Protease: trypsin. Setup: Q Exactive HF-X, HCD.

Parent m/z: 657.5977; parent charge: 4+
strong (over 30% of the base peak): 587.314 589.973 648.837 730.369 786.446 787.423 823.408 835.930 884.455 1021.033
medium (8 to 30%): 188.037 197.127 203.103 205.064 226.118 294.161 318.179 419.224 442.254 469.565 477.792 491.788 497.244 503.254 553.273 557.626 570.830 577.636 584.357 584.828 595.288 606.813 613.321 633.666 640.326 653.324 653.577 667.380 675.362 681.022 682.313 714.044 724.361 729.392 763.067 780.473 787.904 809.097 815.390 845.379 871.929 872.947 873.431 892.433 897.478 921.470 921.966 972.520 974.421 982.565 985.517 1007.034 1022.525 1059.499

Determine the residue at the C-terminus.
K = lysine.

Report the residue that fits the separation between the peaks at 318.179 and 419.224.
The gap comes to 101.045. The residue that fits is threonine (T), residue mass 101.048.

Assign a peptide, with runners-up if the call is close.
TTIDRAKPVWYAGRDPAAAPATGNK
Probability: 99%
Lower-ranked matches: nothing close

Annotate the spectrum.
* 318.179 = y3
* 419.224 = y4
* 729.392 = y8
* 897.478 = y10
* 613.321 = y13 2+
* 648.837 = y14 2+
* 730.369 = y15 2+
* 823.408 = y16 2+
* 872.947 = y17 2+
* 921.470 = y18 2+
* 809.097 = y23 3+
* 203.103 = b2
* 587.314 = b5
* 294.161 = b5 2+
* 786.446 = b7
* 442.254 = b8 2+
* 982.565 = b9
* 491.788 = b9 2+
* 584.828 = b10 2+
* 577.636 = b15 3+
* 633.666 = b17 3+
* 985.517 = b18 2+
* 1021.033 = b19 2+
* 681.022 = b19 3+
* 640.326 = y14-NH3 2+
* 197.127 = PV internal
* 921.966 = y18 2+ M+1

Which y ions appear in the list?
y3, y4, y8, y10, y13, y14, y15, y16, y17, y18 and y23.

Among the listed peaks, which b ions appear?
b2, b5, b7, b8, b9, b10, b15, b17, b18 and b19.

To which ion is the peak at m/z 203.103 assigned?
Assignment for m/z 203.103: b2, i.e. the first 2 residues (TT), charge 1+.

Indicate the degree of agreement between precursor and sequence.
The expected m/z is 657.5977, making the error 0.0 ppm.